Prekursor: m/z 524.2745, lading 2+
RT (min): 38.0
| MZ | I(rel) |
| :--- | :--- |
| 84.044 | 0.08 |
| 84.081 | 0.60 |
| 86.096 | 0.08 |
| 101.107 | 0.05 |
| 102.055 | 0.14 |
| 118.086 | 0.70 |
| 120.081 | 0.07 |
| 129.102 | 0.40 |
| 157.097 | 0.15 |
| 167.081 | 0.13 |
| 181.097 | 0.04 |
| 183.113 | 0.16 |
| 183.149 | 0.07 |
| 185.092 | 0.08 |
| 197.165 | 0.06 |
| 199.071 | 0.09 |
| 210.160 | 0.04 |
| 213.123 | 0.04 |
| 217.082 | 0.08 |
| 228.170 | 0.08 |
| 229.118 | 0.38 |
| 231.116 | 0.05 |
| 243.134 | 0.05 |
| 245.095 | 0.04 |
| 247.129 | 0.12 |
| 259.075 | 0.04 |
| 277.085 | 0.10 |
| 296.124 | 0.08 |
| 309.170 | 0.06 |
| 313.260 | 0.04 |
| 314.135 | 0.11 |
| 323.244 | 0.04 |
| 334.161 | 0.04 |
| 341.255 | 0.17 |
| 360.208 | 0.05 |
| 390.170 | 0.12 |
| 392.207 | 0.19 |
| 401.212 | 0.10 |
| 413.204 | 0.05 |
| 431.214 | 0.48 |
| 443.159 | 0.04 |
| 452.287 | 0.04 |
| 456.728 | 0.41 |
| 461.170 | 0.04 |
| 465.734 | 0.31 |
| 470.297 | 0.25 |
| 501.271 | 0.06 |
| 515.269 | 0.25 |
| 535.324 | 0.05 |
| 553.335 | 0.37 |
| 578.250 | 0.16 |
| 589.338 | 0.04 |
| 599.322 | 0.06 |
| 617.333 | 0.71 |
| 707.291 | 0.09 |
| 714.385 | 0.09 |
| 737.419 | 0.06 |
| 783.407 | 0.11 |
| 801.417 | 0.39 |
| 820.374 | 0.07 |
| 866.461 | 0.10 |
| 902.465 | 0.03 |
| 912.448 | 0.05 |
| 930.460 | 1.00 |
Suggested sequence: KVLEM[Oxidation]PSEV
Confidence in the match: secure
PTMs: oxidation on M5; Chemical formula: C45H78N10O16S; Calculated mass: 1046.5318 Da; Backbone bonds with an ion: 7 of 8; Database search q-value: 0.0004; From protein: Putative Dresden prostate carcinoma protein 2 (HMGN2P46, Q86SG4); Position in protein: 154-162; Taxon: Homo sapiens; Order not shown by the fragments: K1-V2
Marked peaks: immonium E-H2O at 84.044; immonium K-NH3 at 84.081; immonium L/I at 86.096; a1 at 101.107; immonium E at 102.055; y1 at 118.086; PS-CO internal at 157.097; PS-H2O internal at 167.081; PS internal at 185.092; SE-H2O internal at 199.071; b2-H2O at 210.160; SE internal at 217.082; b2 at 228.170; y2-H2O at 229.118; LE internal at 243.134; M[Oxidation]P internal at 245.095; y2 at 247.129; EM[Oxidation]-H2O internal at 259.075; EM[Oxidation] internal at 277.085; PSE-H2O internal at 296.124; b5²⁺ at 309.170; a3 at 313.260; PSE internal at 314.135; b3-H2O at 323.244; y3 at 334.161; b3 at 341.255; LEM[Oxidation] internal at 390.170; b7-H2O²⁺ at 392.207; b7²⁺ at 401.212; y4-H2O at 413.204; y4 at 431.214; b4-H2O at 452.287; b8-H2O²⁺ at 456.728; EM[Oxidation]PS internal at 461.170; b8²⁺ at 465.734; b4 at 470.297; p-H2O²⁺ at 515.269; b5-CH4SO at 553.335; y5 at 578.250; a5 at 589.338; b5-H2O at 599.322; b5 at 617.333; y6 at 707.291; b6 at 714.385; b7-CH4SO at 737.419; b7-H2O at 783.407; b7 at 801.417; y7 at 820.374; b8-CH4SO at 866.461; a8 at 902.465; b8-H2O at 912.448; b8 at 930.460

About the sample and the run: The analysed material came from Homo sapiens. The study characterises the HLA class I immunopeptidome of an Ewing sarcoma cell line expressing HLA-A*02:01 to find presented epitopes of the tumour-associated antigen LOXHD1. Cells were analysed before and after interferon gamma exposure, and the eluted peptides were fractionated into pools before LC-MS. Sample details: run type: fraction series; strain: SK-N-MC expressing HLA-A*02:01; material: cells; health: Ewing sarcoma; treatment: interferon gamma; dose: 100 IU/mL; time: 24 h; extract: HLA class I peptides (bb7.2 immunoprecipitation); fraction: 8. Protease: none. Spectra were recorded on Orbitrap Fusion using HCD fragmentation.